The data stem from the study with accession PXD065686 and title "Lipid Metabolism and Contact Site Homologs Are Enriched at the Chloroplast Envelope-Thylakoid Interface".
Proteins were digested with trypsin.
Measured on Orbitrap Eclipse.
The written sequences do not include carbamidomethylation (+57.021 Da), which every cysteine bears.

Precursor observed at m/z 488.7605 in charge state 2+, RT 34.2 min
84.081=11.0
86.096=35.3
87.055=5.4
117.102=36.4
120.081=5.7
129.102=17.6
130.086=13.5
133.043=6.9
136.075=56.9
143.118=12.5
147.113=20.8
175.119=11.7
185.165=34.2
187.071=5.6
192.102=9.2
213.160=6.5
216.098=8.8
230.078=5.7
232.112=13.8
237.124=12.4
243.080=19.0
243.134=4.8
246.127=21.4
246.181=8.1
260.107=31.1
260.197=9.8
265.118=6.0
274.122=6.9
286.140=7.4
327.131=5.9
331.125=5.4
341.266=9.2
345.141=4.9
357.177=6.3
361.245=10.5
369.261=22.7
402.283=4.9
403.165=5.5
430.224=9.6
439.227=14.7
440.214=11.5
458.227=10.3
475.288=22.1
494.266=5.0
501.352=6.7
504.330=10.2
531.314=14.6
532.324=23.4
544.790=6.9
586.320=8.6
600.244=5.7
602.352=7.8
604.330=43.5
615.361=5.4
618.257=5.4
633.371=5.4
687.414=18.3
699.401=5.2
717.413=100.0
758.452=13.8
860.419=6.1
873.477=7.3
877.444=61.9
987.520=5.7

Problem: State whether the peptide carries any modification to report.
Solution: Nope.

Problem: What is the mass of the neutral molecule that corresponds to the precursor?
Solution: By the relation M = (m/z − 1.00728) × 2, M is 975.506 Da.

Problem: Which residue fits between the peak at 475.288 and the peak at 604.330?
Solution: Spacing 129.042 -> glutamate (E), residue mass 129.043.

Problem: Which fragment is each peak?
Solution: 147.113 y(1) +K, 260.197 y(2) +L, 361.245 y(3) +T, 475.288 y(4) +N, 604.330 y(5) +E, 717.413 y(6) +L, 877.444 y(7) +C, 439.227 y(7)²⁺, 260.107 b(2) +VC, 129.102 y(1)-H2O, 130.086 y(1)-NH3, 586.320 y(5)-H2O, 699.401 y(6)-H2O, 860.419 y(7)-NH3, 430.224 y(7)-H2O²⁺, 232.112 a(2), 216.098 int NT, 243.134 int LE, 246.127 int CL-CO, 274.122 int CL, 327.131 int ENT-H2O, 345.141 int ENT, 357.177 int LEN, 403.165 int CLE, 458.227 int LENT, 84.081 K-NH3 immonium, 86.096 L/I immonium, 87.055 N immonium, 133.043 C(cam) immonium

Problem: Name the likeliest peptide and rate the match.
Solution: VCLENTLK
Probability: 0.99
Apparently also in the isolation window: RLVYTNDAGEVVK (3+), giving 246.181 y(2), 369.261 b(3), 531.314 y(5), 532.324 b(4), 602.352 y(6), 633.371 b(5)